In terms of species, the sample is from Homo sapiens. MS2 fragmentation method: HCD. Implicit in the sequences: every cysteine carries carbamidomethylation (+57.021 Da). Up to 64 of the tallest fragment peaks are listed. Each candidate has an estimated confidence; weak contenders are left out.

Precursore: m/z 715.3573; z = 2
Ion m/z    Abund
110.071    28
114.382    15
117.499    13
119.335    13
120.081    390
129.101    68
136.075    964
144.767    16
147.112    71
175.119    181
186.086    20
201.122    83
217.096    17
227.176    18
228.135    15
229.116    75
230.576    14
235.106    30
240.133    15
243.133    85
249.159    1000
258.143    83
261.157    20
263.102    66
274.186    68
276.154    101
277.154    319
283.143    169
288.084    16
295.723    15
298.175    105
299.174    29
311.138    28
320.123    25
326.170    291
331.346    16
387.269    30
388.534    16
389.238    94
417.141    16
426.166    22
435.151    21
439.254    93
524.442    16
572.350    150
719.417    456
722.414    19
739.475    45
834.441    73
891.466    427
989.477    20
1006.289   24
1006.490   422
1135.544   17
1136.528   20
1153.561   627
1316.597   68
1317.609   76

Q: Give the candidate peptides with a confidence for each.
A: IYFDGDFGQIVR
Estimated confidence: high

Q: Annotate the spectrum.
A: 175.119 y1; 274.186 y2; 387.269 y3; 572.350 y5; 719.417 y6; 834.441 y7; 891.466 y8; 1006.490 y9; 1153.561 y10; 277.154 b2; 1135.544 y10-H2O; 1136.528 y10-NH3; 249.159 a2; 186.086 internal-GQ; 235.106 internal-FD-CO; 263.102 internal-FD; 283.143 internal-YF-CO; 288.084 internal-DGD; 311.138 internal-YF; 320.123 internal-FDG; 426.166 internal-YFD; 435.151 internal-FDGD; 120.081 imm F; 136.075 imm Y

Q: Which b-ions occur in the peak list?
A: b2.

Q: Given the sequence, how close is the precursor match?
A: Compared with the calculated m/z (715.3592), the error amounts to -2.6 ppm.

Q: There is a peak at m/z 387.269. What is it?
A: That's y3 at m/z 387.269, in other words the last 3 residues (IVR), charge 1+.